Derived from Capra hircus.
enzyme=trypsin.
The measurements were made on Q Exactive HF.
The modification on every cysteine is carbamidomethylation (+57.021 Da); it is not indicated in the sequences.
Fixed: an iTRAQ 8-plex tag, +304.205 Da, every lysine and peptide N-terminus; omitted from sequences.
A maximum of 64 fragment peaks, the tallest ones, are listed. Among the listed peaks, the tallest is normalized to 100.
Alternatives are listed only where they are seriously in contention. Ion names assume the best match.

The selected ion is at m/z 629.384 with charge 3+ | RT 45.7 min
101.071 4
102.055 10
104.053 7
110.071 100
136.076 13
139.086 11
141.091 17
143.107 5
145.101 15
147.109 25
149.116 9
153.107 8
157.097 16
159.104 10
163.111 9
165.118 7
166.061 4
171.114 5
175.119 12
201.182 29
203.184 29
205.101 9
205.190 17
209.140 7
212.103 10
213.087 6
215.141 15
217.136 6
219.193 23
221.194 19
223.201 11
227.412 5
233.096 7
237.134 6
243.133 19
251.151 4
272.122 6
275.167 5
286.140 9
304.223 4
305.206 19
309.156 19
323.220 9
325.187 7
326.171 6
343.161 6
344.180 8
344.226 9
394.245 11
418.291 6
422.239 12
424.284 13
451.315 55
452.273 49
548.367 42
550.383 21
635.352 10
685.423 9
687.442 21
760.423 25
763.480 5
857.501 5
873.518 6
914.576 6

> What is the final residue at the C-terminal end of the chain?
K, lysine.

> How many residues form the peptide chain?
Residues: 11.

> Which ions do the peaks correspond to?
451.32 y1 +K, 550.38 y2 +V, 687.44 y3 +H, 344.23 y3++, 914.58 y5 +NI, 452.27 b1 +F, 760.42 b4 +PPN, 873.52 b5 +I, 424.28 a1, 309.16 internal PPN, 325.19 internal PNI, 422.24 internal PPNI, 110.07 H immonium

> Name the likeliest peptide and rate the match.
#1 FPPNIVNIHVK 99%

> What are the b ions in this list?
b1, b4 and b5.

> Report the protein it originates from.
Latent-transforming growth factor beta-binding protein 1 (LTBP1, A0A452G0T5), residues 253 to 263; the same sequence is also encoded elsewhere (other genes: 1).